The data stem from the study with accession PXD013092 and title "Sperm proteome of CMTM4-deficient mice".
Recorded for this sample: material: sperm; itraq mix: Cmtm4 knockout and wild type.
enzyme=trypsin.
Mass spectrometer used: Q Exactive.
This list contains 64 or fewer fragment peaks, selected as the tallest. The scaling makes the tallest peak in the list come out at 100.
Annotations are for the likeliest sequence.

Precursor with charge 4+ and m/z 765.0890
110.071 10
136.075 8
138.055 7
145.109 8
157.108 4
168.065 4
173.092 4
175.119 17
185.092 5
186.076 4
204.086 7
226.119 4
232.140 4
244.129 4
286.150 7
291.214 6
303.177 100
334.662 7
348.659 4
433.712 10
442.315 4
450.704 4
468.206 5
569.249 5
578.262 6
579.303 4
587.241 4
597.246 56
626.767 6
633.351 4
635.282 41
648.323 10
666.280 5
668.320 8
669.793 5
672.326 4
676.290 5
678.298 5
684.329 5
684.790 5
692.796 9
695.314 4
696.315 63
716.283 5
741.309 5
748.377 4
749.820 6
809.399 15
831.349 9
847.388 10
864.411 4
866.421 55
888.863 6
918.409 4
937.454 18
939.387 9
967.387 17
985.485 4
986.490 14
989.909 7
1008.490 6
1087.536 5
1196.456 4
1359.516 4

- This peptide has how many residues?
  Number of residues: 25.

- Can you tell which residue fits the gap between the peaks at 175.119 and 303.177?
  Peak-to-peak difference 128.058; matches glutamine (Q), residue mass 128.059.

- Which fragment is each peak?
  [(110.071, "imm(H)"), (136.075, "imm(Y)"), (145.109, "cleaved tag"), (157.108, "y_1-H2O"), (173.092, "internal AT"), (175.119, "y_1"), (226.119, "internal AAT-H2O"), (244.129, "internal AAT"), (286.150, "y_2-NH3"), (303.177, "y_2"), (468.206, "b_2"), (569.249, "a_3"), (578.262, "y_9^2"), (597.246, "b_3"), (626.767, "y_10-NH3^2"), (635.282, "y_10^2"), (668.320, "a_4"), (676.290, "y_5"), (678.298, "b_4-H2O"), (692.796, "y_11^2"), (696.315, "b_4"), (741.309, "y_12-NH3^2"), (749.820, "y_12^2"), (809.399, "b_5"), (831.349, "y_13^2"), (866.421, "b_6"), (888.863, "y_14^2"), (937.454, "b_7"), (939.387, "y_15^2"), (989.909, "y_16^2"), (1008.490, "b_8")]

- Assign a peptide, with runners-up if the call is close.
  (itraq4)-YC(cam)EVLGAAATTDYNN(deam)NHEGREEDQR (fairly confident, 90%); alternatively (itraq4)-YC(cam)EVLGAAATTDYNNN(deam)HEGREEDQR (doubtful, 5%)